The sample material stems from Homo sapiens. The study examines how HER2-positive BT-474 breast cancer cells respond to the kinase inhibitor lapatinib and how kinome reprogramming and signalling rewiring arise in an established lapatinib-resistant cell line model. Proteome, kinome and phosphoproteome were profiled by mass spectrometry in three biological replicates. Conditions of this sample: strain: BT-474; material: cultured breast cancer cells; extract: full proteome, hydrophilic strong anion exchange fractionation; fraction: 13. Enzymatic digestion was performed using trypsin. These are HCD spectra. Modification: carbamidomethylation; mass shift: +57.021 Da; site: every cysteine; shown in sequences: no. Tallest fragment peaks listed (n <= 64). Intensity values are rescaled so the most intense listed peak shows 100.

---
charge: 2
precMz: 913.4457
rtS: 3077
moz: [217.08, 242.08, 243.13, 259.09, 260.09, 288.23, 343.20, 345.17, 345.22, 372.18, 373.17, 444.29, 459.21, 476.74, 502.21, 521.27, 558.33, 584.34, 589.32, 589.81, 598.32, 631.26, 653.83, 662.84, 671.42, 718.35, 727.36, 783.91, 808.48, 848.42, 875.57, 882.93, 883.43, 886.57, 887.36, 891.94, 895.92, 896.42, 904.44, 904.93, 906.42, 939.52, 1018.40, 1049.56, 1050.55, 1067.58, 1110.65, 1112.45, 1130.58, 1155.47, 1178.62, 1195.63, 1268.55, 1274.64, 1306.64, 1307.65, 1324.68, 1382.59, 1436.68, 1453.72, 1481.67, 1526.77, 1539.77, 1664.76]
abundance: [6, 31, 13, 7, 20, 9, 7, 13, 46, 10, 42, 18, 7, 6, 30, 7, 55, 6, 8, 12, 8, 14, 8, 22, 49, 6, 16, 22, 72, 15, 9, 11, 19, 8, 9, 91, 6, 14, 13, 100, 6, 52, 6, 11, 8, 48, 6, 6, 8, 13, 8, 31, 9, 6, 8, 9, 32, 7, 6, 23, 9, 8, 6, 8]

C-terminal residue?
Arginine (R).

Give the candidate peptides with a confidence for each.
* [Carbamyl]-SELEEQQMHLNVGLR (confidence 99%)

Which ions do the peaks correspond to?
345.22 = y3, 444.29 = y4, 558.33 = y5, 671.42 = y6, 808.48 = y7, 939.52 = y8, 1067.58 = y9, 1195.63 = y10, 598.32 = y10++, 1324.68 = y11, 662.84 = y11++, 1453.72 = y12, 727.36 = y12++, 783.91 = y13++, 848.42 = y14++, 260.09 = b2, 373.17 = b3, 502.21 = b4, 631.26 = b5, 1155.47 = b9, 1268.55 = b10, 1382.59 = b11, 1481.67 = b12, 1050.55 = y9-NH3, 1178.62 = y10-NH3, 589.81 = y10-NH3++, 1307.65 = y11-NH3, 653.83 = y11-H2O++, 1436.68 = y12-NH3, 718.35 = y12-H2O++, 242.08 = b2-H2O, 345.17 = a3, 904.44 = p-H2O++, 904.93 = p-NH3++, 243.13 = int(EL), 259.09 = int(EE), 372.18 = int(ELE)

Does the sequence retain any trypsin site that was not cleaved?
Missed sites: 0.

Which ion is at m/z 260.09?
The ion b2 gives the peak at m/z 260.09; it corresponds to the first 2 residues (SE), charge 1+.